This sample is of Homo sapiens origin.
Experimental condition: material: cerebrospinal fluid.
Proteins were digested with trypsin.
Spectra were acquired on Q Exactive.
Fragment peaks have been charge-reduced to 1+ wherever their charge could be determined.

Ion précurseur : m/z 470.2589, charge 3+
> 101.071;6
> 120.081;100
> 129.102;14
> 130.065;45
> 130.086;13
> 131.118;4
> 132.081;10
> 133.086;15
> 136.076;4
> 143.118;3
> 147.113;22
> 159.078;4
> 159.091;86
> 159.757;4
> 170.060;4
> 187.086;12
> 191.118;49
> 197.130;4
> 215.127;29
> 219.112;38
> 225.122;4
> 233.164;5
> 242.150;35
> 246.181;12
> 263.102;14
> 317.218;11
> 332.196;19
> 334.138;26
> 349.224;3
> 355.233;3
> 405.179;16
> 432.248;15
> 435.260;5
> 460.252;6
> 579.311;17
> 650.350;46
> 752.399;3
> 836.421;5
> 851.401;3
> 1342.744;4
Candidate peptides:
- AFIQLWAFDAVK | 99%
Modified residues: none
Explained intensity: 77%
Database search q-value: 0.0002
Source protein: Protein AMBP (AMBP, P02760)
Location: 298-309
Organism: Homo sapiens
Measured neutral mass: 1407.755 Da
Order not shown by the fragments: A1-F2
Marked peaks: 120.08 = immonium F; 159.09 = immonium W; 191.12 = a2; 650.35 = y6; 219.11 = b2; 242.15 = internal IQ; 334.14 = internal AFD; 147.11 = y1; 332.20 = b3; 579.31 = y5; 405.18 = internal AFDA; 432.25 = y4; 129.10 = y1-H2O; 263.10 = internal FD; 130.09 = y1-NH3; 246.18 = y2; 317.22 = y3; 460.25 = b4; 101.07 = immonium Q; 836.42 = y7; 355.23 = internal IQL